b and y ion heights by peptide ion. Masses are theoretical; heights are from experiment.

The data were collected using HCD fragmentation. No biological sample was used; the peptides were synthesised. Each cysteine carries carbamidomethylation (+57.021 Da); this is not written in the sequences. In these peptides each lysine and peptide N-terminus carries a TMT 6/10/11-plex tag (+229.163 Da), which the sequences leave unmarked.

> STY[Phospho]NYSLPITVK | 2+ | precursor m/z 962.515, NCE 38
[
786.529 (100) y5
376.276 (93) y1
576.392 (52) y3
475.344 (32) y2
317.202 (29) b1
775.323 (22) b4
418.250 (17) b2
938.386 (16) b5
1138.502 (16) b7
1025.418 (13) b6
899.613 (11) y6
986.645 (10) y7
661.280 (7) b3
689.476 (5) y4
1149.708 (4) y8
1348.639 (3) b9
1235.555 (2) b8
1263.751 (2) y9
1506.781 (1) y10
]

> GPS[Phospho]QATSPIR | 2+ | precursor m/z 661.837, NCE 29
[
175.119 (100) y1
772.431 (86) y7
287.192 (62) b1
472.288 (48) y4
385.256 (47) y3
573.336 (32) y5
644.373 (32) y6
750.339 (16) b5
1148.555 (16) b9
551.243 (13) b3
288.203 (10) y2
1036.482 (6) y9
]

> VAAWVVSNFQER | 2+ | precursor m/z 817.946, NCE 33
[
329.239 (100) b1
471.313 (77) b3
400.276 (71) b2
175.119 (54) y1
756.461 (52) b5
657.392 (50) b4
1306.654 (40) y11
855.529 (28) b6
879.432 (28) y7
978.500 (27) y8
1164.580 (25) y9
780.363 (23) y6
1235.617 (21) y10
579.289 (7) y4
942.561 (7) b7
693.331 (6) y5
1056.604 (6) b8
304.162 (5) y2
432.220 (5) y3
1203.672 (5) b9
1460.774 (5) b11
1331.731 (2) b10
]

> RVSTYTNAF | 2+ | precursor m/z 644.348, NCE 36
[
526.290 (100) b7^2
469.269 (31) b6^2
166.086 (30) y1
1051.573 (25) b7
937.530 (16) b6
237.123 (15) y2
561.809 (15) b8^2
836.483 (13) b5
418.745 (12) b5^2
673.419 (10) b4
337.213 (9) b4^2
386.271 (9) b1
485.340 (2) b2
572.372 (2) b3
1122.610 (2) b8
]

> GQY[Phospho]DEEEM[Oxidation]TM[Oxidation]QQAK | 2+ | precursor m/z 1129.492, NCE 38
[
376.276 (100) y1
773.307 (87) b4
447.313 (70) y2
1160.435 (53) b7
1031.392 (48) b6
575.371 (38) y3
415.250 (34) b2
703.430 (31) y4
902.349 (27) b5
287.192 (25) b1
658.280 (18) b3
850.465 (14) y5
1683.612 (7) b11
]